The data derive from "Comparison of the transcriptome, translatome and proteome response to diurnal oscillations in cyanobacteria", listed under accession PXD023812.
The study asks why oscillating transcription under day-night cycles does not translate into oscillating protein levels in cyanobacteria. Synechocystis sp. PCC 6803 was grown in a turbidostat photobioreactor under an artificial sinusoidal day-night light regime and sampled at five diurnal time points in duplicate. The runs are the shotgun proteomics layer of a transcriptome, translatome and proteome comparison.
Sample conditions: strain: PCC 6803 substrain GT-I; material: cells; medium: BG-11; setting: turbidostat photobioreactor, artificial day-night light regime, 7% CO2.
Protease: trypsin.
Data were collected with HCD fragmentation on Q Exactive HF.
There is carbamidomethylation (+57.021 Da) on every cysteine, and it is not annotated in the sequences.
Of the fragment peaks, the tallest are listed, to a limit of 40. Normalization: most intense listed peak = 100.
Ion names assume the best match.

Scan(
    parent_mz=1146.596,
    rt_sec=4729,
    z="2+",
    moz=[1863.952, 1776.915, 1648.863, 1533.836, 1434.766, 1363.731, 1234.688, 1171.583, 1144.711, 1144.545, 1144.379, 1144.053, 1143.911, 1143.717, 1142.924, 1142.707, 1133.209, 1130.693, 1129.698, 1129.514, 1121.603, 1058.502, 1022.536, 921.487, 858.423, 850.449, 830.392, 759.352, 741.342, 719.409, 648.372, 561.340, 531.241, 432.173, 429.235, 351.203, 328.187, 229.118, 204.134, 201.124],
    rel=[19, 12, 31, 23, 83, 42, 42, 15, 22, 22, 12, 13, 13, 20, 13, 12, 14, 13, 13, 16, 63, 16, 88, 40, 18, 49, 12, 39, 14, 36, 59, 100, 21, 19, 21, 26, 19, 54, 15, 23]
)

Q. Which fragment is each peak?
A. y2 +GK = 204.13 | y3 +F = 351.20 | y5 +PL = 561.34 | y6 +S = 648.37 | y7 +A = 719.41 | y8 +M = 850.45 | y9 +A = 921.49 | y10 +T = 1022.54 | y11 +V = 1121.60 | y12 +L = 1234.69 | y13 +E = 1363.73 | y14 +A = 1434.77 | y15 +V = 1533.84 | y16 +D = 1648.86 | y17 +Q = 1776.92 | y18 +S = 1863.95 | b2 +VE = 229.12 | b3 +V = 328.19 | b4 +T = 429.24 | b7 +SQD = 759.35 | b8 +V = 858.42 | b10 +AE = 1058.50 | b11 +L = 1171.58 | b7-H2O = 741.34 | a2 = 201.12 | internal TSQD = 432.17

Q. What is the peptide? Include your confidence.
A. VEVTSQDVAELVTAMASPLFGK (prob. 99%)

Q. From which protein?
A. Short-chain alcohol dehydrogenase family (slr1208, P73359), residues 620 to 641.

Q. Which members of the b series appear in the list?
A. b2, b3, b4, b7, b8, b10 and b11.

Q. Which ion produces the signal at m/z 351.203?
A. That peak, m/z 351.203, is y3: the last 3 residues (FGK), charge 1+.

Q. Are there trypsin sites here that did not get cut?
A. Count: 0.